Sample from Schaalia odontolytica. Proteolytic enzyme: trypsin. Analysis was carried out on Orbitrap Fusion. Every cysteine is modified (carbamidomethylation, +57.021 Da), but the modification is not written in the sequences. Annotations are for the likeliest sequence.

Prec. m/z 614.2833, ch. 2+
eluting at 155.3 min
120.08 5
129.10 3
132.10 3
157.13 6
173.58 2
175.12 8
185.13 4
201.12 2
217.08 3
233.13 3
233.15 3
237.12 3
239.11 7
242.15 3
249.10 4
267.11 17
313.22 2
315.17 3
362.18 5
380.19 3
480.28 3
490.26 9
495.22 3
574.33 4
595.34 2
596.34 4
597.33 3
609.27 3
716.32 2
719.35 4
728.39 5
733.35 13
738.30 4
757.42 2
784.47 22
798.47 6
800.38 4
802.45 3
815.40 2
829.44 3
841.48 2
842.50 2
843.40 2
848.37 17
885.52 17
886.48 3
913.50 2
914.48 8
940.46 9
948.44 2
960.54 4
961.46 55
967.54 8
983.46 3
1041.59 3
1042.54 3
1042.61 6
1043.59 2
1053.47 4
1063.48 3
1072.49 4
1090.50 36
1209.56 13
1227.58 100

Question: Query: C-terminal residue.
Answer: R = arginine.

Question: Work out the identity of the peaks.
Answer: 175.12: y1 +R | 490.26: y4 +SID | 733.35: y6 +QD | 848.37: y7 +D | 961.46: y8 +I | 1090.50: y9 +E | 267.11: b2 +HE | 380.19: b3 +I | 495.22: b4 +D | 738.30: b6 +QD | 716.32: y6-NH3 | 1072.49: y9-H2O | 249.10: b2-H2O | 362.18: b3-H2O | 239.11: a2

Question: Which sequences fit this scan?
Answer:
1. HEIDQDSIDR (confident, 99%)

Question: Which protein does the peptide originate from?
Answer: Large ribosomal subunit protein uL5 (rplE, A0A6N2SAU1), residues 140 to 149.

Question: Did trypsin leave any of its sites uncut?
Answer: No missed sites.

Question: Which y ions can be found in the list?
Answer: y1, y4, y6, y7, y8 and y9.

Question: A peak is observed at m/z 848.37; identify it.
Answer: The signal at m/z 848.37 corresponds to y7, namely the last 7 residues (DQDSIDR), charge 1+.